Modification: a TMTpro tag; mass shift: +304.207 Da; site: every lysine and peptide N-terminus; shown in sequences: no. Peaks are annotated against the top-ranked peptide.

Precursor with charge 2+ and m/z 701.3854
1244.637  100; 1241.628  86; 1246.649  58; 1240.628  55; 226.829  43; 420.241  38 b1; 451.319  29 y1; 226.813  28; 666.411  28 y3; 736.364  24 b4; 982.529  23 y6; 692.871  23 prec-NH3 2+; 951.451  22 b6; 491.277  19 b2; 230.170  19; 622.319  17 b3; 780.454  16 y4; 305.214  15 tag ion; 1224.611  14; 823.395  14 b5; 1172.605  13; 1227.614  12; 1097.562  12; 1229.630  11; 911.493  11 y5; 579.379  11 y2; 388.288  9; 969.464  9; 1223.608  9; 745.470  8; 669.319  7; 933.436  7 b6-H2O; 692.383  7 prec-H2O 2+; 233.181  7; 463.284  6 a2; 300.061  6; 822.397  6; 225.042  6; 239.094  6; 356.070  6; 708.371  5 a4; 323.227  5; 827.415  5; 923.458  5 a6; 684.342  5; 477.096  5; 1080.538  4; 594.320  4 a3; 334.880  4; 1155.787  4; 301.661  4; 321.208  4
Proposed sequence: DAMNSQK 99%
Modifications: only the fixed ones | Elemental formula: C46[13C]14H102N12[15N]4O19S | Calculated mass: 1400.7579 Da | Precursor error: -1.2 ppm | Matched intensity: 36% | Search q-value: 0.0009 | From protein: Peptide chain release factor 2 (prfB, Q6MMY2) | Location: 256-262 | Species: Bdellovibrio bacteriovorus | Measured neutral mass: 1400.756 Da | Order not fixed by the main ion series: none

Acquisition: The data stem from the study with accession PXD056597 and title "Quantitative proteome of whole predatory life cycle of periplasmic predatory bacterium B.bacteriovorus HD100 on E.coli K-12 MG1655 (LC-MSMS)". The sample was sourced from Bdellovibrio bacteriovorus HD100. The sample: strain: HD100 and K-12 MG1655; material: cell pellet; genotype: wild type; medium: Ca/HEPES buffer. The protein sample was treated with trypsin for digestion. Data acquired on Orbitrap Fusion Lumos.